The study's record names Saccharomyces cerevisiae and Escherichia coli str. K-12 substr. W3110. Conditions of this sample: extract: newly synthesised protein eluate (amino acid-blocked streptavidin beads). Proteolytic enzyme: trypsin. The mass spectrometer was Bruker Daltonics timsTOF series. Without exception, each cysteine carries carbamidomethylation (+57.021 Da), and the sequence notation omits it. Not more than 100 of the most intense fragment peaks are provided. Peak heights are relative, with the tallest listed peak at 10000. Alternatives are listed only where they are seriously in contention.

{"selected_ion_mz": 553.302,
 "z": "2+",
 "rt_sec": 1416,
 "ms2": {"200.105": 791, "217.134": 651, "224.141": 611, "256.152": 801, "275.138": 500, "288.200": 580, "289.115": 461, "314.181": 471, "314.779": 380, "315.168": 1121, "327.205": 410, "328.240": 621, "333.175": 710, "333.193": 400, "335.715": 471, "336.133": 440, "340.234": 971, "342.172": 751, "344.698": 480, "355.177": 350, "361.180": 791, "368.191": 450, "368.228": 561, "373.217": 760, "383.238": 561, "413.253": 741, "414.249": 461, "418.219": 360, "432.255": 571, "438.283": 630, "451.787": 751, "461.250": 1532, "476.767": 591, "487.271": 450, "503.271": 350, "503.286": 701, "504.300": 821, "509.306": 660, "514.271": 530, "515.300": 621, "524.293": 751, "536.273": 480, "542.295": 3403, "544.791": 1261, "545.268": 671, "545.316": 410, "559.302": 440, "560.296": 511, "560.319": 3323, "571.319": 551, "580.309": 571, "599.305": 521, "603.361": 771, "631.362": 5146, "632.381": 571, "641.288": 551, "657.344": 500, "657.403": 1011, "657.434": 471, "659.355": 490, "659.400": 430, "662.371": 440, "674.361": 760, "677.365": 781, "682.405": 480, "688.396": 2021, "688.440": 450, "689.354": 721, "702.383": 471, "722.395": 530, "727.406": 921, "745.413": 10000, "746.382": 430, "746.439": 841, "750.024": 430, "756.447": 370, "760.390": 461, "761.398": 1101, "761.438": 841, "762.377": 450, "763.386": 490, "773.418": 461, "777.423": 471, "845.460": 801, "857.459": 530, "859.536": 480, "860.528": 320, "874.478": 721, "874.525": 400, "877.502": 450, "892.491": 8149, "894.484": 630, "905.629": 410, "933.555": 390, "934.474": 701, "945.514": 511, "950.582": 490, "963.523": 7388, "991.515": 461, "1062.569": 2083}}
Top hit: (+43.01)-VAFGGKAVEGK
Confidence: 85%
Chemical formula: C49H80N14O15 | Backbone bonds with an ion: 7 of 10
Peak labels:
314.181  internal-GGKA
315.168  y3-H2O
333.175  y3
333.193  a3
344.698  y7++
373.217  y8++
503.286  y5
544.791  precursor-NH3++
657.344  b7-NH3
674.361  b7
688.396  y7
727.406  y8-H2O
745.413  y8
773.418  b8
874.478  y9-H2O
892.491  y9
945.514  y10-H2O
963.523  y10